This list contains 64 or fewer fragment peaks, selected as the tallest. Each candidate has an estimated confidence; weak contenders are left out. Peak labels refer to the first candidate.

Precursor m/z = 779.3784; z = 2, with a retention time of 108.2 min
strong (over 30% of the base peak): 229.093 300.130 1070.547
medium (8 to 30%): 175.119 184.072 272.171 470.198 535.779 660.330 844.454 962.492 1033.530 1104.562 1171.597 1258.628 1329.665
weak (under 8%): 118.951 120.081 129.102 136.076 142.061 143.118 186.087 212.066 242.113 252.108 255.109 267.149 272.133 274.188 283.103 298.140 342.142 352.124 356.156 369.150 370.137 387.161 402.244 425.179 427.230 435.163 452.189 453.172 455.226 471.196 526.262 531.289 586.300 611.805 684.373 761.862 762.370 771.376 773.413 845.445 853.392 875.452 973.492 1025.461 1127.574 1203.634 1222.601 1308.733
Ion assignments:
  175.12 y1
  186.09 int NA
  212.07 b2-NH3
  229.09 b2
  272.13 a3
  274.19 y2
  283.10 b3-NH3
  298.14 int PEA
  300.13 b3
  369.15 b4-H2O
  370.14 b4-NH3
  387.16 b4
  402.24 y3
  470.20 b5-H2O
  531.29 y4
  535.78 y9 2+
  586.30 y10 2+
  660.33 y5
  773.41 y6
  844.45 y7
  973.49 y8
  1070.55 y9
  1171.60 y10
  1258.63 y11
  1329.67 y12
Sequences that fit:
1. (+57.02)-GNASTPEALEEQVR (confidence 0.70)
2. none of these (confidence 0.30)
Neutral mass: 1556.742 Da

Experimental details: Experimental condition: organism: Synechococcus; treatment: cyanophage infection. Cleavage enzyme: trypsin. Note that the data were acquired on Q Exactive with HCD fragmentation.